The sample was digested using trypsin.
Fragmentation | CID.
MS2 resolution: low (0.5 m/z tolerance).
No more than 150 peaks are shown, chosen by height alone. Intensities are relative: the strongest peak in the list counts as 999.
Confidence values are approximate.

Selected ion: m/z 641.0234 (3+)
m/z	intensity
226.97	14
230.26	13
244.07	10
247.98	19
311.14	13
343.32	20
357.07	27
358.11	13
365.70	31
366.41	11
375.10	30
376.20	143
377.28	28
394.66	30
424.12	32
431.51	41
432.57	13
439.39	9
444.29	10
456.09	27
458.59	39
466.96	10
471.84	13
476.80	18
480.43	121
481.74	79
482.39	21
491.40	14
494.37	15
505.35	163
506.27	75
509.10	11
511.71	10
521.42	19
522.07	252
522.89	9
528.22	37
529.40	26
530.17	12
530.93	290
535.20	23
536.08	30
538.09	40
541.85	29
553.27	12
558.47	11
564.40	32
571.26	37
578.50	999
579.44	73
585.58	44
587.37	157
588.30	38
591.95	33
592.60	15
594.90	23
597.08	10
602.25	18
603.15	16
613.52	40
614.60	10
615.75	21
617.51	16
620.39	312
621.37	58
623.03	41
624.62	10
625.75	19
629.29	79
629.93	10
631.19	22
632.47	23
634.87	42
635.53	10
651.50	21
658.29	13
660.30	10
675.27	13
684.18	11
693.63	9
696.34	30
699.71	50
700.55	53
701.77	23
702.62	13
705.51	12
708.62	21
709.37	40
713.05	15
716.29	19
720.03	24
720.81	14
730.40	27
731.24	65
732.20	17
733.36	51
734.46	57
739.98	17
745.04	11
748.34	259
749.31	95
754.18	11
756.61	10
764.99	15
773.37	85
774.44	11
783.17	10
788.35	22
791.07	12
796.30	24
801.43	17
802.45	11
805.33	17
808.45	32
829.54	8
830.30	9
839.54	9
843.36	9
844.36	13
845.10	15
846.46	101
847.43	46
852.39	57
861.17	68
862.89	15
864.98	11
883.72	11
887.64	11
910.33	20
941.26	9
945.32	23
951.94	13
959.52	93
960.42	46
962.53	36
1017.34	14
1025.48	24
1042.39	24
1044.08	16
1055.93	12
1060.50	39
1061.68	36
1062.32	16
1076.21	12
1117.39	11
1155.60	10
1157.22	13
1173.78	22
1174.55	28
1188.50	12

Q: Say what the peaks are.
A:
ion	m/z
y1	376.20
y1 iso1	377.28
b7^2	480.43
y6^2	481.74
y2	505.35
y2 iso1	506.27
b8-H2O^2	522.07
b8^2	530.93
b9-H2O^2	578.50
b9^2	587.37
y8^2	594.90
y3	620.39
y3 iso1	621.37
y4-H2O	730.40
b5	733.36
y4	748.34
y4 iso1	749.31
b12^2	773.37
b6	846.46
b6 iso1	847.43
b7	959.52
b7 iso1	960.42
y6	962.53
b8	1060.50
b9	1173.78

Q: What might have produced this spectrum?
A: [+229.1629]-DSDSVILTLQDEK[+229.1629]
Reliability: very high

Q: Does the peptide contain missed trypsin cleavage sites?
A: It has none.